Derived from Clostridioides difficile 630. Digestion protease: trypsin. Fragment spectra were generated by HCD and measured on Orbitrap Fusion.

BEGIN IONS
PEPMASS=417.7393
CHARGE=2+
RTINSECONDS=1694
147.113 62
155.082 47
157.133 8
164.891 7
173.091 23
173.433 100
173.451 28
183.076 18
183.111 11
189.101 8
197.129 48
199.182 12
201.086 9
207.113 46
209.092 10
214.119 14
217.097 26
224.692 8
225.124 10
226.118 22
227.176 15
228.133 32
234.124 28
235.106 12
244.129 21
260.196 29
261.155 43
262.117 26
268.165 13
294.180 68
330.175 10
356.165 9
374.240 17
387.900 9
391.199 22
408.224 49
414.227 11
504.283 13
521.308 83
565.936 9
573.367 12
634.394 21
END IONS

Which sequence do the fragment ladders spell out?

With a charge of 2+, the precursor at m/z 417.7393 amounts to 833.464 Da as a neutral molecule.

Starting from water plus a proton (19.018), the y series reads from the C-terminus:
y1 147.113: +128.095 = K
y2 294.180: +147.067 = F
y3 408.224: +114.044 = N
y4 521.308: +113.084 = L/I
y5 634.394: +113.086 = L/I
MH+ - last y ion: 200.08 = possibly A + E, or C + P (order not shown)

That gives [200.08 Da]LLNFK; these steps do not settle the rest. L is written for L/I.

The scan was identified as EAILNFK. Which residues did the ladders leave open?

Gap 200.08 -> EA (200.080)
The peptide's calculated mass is 833.465 Da.

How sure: confident
Assignments: 147.113 -> y1+, 294.180 -> y2+, 408.224 -> y3+, 521.308 -> y4+, 261.155 -> y4++, 634.394 -> y5+, 201.086 -> b2+, 391.199 -> y3-NH3+, 504.283 -> y4-NH3+, 183.076 -> b2-H2O+, 173.091 -> a2+